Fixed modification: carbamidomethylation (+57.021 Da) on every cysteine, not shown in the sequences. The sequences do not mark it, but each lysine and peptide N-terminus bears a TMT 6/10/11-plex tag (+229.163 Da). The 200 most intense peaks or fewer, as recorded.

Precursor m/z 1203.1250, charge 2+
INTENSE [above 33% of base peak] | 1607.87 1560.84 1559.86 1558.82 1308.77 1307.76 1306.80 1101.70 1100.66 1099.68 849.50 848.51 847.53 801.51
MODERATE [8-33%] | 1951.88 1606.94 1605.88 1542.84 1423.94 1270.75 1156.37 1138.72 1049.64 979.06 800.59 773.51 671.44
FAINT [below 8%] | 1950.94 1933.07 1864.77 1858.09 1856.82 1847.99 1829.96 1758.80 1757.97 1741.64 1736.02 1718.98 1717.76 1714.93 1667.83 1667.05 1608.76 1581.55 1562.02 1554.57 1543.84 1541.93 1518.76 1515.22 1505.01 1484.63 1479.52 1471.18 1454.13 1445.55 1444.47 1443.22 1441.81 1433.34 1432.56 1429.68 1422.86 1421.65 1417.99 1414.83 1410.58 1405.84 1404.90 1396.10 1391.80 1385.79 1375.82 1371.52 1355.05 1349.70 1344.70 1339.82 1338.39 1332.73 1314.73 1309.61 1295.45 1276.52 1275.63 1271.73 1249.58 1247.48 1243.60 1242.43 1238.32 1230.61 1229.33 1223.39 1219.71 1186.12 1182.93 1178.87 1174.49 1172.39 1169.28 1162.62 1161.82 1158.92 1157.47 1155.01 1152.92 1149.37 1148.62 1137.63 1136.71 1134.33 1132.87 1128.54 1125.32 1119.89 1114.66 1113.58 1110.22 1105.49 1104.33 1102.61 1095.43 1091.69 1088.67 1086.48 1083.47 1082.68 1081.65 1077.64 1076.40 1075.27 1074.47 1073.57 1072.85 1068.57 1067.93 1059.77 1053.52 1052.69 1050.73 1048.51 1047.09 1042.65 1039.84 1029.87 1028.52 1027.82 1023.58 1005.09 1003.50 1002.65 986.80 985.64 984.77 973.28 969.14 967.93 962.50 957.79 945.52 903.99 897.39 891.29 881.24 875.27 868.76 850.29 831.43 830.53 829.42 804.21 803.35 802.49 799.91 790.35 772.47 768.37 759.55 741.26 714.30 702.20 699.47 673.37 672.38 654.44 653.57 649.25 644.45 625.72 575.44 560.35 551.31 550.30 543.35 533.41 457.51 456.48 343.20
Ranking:
* LLSQEPSN[Deamidated]GISSDPTVFLDR	99%
Chemical formula: C102[13C]4H170N25[15N]O37; Bond coverage: 8 of 19; Organism: Homo sapiens; Precursor neutral mass: 2404.235 Da; Order taken from the database: L1-L2, S3-Q4, P6-N8, G9-I10, S12-D13, P14-V16, F17-R20
Labelled peaks: 456.48 = b2+; 550.30 = y4+; 551.31 = y4+ M+1; 654.44 = b4-NH3+; 671.44 = b4+; 800.59 = b5+; 830.53 = y7-NH3+; 847.53 = y7+; 1049.64 = y9+; 1050.73 = y9+ M+1; 1081.65 = b8-H2O+; 1082.68 = b8-NH3+; 1099.68 = b8+; 1136.71 = y10+; 1138.72 = b9-H2O+; 1306.80 = y12+; 1339.82 = b11-NH3+; 1541.93 = b13-NH3+; 1558.82 = b13+; 1605.88 = y15+

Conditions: The sample is from Homo sapiens. Sample details: run type: fraction series; strain: Jurkat; material: cells; health: T-cell acute lymphoblastic leukemia cell line; time: 4 hours; tmt channels: vehicle (DMSO) x3, ALV1 1 µM, ALV2 1 µM; fraction: 14. The enzyme used for digestion was trypsin. Fragmentation by CID; spectra measured on Orbitrap Fusion Lumos. Fragment masses are of low resolution, good to about 0.5 m/z.